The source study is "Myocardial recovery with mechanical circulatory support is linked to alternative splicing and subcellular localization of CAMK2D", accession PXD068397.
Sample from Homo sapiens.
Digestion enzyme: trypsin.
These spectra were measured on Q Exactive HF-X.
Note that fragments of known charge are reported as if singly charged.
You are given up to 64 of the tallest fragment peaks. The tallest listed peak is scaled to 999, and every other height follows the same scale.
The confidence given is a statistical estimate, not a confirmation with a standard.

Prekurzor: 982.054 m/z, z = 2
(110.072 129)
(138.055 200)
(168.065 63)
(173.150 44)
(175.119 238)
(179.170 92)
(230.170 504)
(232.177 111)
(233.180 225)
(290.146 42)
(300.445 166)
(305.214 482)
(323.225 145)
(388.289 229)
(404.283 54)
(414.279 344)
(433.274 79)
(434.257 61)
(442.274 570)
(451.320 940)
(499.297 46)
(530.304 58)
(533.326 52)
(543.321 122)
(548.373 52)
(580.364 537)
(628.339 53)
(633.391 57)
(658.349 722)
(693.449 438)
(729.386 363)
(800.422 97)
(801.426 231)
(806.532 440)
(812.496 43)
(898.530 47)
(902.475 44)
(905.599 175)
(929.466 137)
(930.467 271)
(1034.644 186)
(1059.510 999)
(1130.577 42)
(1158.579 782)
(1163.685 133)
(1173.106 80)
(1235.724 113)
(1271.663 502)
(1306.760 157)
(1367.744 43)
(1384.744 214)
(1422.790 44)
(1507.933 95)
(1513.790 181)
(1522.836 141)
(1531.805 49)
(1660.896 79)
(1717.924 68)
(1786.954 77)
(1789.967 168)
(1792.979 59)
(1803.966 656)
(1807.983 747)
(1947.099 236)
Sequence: [TMTpro]-HTDAAEEVLLEK[TMTpro], confident
PTMs: a TMTpro tag on the N-terminus and a TMTpro tag on K12 | Formula: C74[13C]14H145N17[15N]4O28 | Explained intensity: 40% | Neutral mass: 1962.093 Da | Order not shown by the fragments: none
Ion assignments: 451.320 y1, 580.364 y2, 693.449 y3, 806.532 y4, 905.599 y5, 1034.644 y6, 1163.685 y7, 442.274 b1, 543.321 b2, 658.349 b3, 729.386 b4, 800.422 b5, 929.466 b6, 414.279 a1, 110.072 imm. H, 305.214 tag ion